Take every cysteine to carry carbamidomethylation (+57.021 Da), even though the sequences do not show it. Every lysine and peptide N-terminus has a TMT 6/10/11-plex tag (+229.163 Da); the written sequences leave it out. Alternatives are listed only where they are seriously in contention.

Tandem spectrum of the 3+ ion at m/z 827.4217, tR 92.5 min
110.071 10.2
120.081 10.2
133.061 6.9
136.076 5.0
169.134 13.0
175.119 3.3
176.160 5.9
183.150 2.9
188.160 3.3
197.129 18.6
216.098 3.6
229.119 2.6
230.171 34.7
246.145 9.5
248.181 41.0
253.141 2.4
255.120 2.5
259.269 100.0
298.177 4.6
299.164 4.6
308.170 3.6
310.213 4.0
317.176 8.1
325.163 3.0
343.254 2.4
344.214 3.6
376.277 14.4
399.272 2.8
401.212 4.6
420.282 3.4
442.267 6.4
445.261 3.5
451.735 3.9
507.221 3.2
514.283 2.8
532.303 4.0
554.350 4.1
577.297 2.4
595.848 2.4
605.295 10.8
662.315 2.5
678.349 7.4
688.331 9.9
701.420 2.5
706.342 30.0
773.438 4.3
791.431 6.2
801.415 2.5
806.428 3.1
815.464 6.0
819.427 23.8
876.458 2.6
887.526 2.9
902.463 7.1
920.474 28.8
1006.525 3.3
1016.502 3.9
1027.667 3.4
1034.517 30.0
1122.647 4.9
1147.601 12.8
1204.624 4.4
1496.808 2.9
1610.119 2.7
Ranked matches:
* GASCTITNIGSAGGQWFTPVIN 0.99
Modified residues: only the fixed ones; Calculated monoisotopic mass: 2479.2368 Da; Intensity explained: 46%; Cleavages seen: 12 of 21; Source protein: Dihydrolipoyllysine-residue acetyltransferase component of pyruvate dehydrogenase complex (pdhC, P21883); Position in protein: 355-376; Protein's organism: Bacillus subtilis; Neutral mass: 2479.243 Da; Specificity: one end was not made by the enzyme
Fragment matches: 120.081 = imm(F), 133.061 = y1, 216.098 = internal GSA, 229.119 = y2-17, 230.171 = cleaved tag, 246.145 = y2, 298.177 = internal TPV, 310.213 = internal PVI, 442.267 = y4, 445.261 = b3, 577.297 = a4, 605.295 = b4, 678.349 = a5, 688.331 = b5-18, 706.342 = b5, 791.431 = a6, 801.415 = b6-18, 819.427 = b6, 876.458 = y7, 902.463 = b7-18, 920.474 = b7, 1006.525 = a8, 1016.502 = b8-18, 1034.517 = b8, 1147.601 = b9, 1204.624 = b10

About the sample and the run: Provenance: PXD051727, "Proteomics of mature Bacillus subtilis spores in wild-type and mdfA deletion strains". Derived from Bacillus subtilis PY79. Experimental condition: strain: PY79; material: mature spores; extract: high pH reversed-phase peptide fraction; fraction: 7. The peptides come from proteins digested with trypsin. The mass spectrometer used for acquisition was Orbitrap Fusion.